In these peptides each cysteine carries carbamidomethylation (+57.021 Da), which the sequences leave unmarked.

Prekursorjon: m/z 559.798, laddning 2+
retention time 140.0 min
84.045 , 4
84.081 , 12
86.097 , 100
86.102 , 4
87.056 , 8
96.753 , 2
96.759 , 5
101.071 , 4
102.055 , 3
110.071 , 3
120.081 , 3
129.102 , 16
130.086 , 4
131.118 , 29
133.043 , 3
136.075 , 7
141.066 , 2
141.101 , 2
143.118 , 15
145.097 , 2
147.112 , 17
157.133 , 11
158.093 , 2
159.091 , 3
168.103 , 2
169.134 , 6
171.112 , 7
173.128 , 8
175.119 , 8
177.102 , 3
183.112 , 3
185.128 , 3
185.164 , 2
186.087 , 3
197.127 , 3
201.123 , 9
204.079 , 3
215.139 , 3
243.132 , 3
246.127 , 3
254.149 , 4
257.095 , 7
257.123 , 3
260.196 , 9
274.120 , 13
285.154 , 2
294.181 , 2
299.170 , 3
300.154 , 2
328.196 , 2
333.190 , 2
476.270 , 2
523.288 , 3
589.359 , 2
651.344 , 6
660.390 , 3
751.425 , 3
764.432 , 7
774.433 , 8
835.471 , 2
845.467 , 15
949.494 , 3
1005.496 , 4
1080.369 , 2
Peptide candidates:
  LCANALSEIK - firm, 99%
Modified residues: only the fixed ones; Calculated monoisotopic mass: 1117.5801 Da; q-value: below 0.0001; Source protein: PID domain-containing protein (TRIADDRAFT_58883, B3S3X8); Protein positions: 48-57; Neutral mass: 1117.581 Da; Order not shown by the fragments: S7-E8
Fragment matches: 147.112: y1, 260.196: y2, 476.270: y4, 589.359: y5, 660.390: y6, 774.433: y7, 845.467: y8, 1005.496: y9, 274.120: b2, 129.102: y1-H2O, 130.086: y1-NH3, 246.127: a2, 157.133: internal AL-CO, 158.093: internal AN-CO, 173.128: internal LS-CO, 183.112: internal LS-H2O, 185.128: internal AL, 186.087: internal AN, 201.123: internal LS, 215.139: internal EI-CO, 243.132: internal EI, 257.123: internal ANA, 299.170: internal NAL, 84.045: imm(E-H2O), 84.081: imm(K-NH3), 86.097: imm(L/I), 87.056: imm(N), 102.055: imm(E), 133.043: imm(C(cam))
Apparently also in the isolation window: GLNAIQTQFK (2+, m/z 560.31): 171.112: b2, 285.154: b3, 294.181: y2, 523.288: y4, 651.344: y5, 764.432: y6

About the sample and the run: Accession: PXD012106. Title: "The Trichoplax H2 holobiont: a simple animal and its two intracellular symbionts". Source species: Trichoplax sp. H2. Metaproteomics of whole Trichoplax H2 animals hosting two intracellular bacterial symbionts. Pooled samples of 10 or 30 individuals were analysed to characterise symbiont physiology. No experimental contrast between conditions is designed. Experimental condition: material: whole animals. Protein cleavage by trypsin. The instrument was Q Exactive, and the fragmentation method was HCD.